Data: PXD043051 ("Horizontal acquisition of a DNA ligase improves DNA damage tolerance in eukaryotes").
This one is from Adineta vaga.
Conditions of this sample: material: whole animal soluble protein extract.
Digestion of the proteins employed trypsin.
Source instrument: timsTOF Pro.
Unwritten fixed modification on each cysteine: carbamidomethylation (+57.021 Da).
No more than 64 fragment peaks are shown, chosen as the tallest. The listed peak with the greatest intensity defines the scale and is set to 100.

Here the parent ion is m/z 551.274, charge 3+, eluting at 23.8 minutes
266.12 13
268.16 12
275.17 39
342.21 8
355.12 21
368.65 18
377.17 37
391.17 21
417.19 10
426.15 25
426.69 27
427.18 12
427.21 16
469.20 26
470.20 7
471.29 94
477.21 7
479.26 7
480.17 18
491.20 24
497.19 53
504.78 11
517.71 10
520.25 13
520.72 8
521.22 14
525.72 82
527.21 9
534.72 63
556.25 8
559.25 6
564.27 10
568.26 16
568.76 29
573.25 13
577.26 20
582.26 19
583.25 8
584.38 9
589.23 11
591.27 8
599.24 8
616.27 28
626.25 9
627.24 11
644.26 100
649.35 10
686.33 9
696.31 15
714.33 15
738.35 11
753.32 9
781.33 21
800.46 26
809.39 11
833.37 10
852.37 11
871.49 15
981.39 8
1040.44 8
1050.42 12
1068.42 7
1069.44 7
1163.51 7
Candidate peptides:
* CGHAAFHAESIPVAGK	99%
Calculated mass: 1650.7937 Da | Bonds covered: 10 of 15 | Neutral mass: 1650.800 Da | Stretches of unproven order: C1-H3, P12-V13, A14-K16
Annotation:
266.12 internal GHA
268.16 internal PVA
275.17 y3
355.12 b3
391.17 b7++
426.15 b4
426.69 b8++
469.20 a5
471.29 y5
491.20 b9++
497.19 b5
504.78 y10++
525.72 b10-H2O++
534.72 b10++
582.26 b11-H2O++
584.38 y6
591.27 b11++
616.27 a6
626.25 b6-H2O
644.26 b6
649.35 y13++
781.33 b7
800.46 y8
852.37 b8
871.49 y9
981.39 b9
1040.44 a10
1050.42 b10-H2O
1068.42 b10
1163.51 b11-H2O